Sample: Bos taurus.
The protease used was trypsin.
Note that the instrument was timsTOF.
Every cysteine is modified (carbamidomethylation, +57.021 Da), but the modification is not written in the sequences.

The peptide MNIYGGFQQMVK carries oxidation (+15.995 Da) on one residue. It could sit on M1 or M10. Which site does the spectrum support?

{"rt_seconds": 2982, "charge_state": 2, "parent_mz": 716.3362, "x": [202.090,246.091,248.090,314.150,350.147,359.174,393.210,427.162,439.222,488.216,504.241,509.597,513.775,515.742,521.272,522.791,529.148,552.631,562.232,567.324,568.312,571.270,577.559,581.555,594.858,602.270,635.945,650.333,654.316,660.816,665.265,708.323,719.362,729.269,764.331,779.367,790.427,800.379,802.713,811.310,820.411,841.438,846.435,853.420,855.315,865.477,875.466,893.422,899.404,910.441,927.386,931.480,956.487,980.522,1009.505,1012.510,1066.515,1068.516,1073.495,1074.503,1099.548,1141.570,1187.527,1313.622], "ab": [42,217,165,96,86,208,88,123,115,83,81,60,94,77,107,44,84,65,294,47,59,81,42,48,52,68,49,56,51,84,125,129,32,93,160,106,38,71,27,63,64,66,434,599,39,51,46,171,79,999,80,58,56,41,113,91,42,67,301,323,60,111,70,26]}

The position is M10, as in MNIYGGFQQM(ox)VK. A fit to y7 at 853.420, y8 at 910.441 and y9 at 1073.495 is obtained with M10 and not with M1.

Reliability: near certain
Peak identities: {"b2": 246.091, "b3": 359.174, "y3": 393.210, "y4-NH3": 504.241, "y4": 521.272, "b5-NH3": 562.232, "y6-NH3": 779.367, "y7": 853.420, "y8-NH3": 893.422, "y8": 910.441, "y9-CH4SO": 1009.505, "y9": 1073.495, "y9 13C": 1074.503}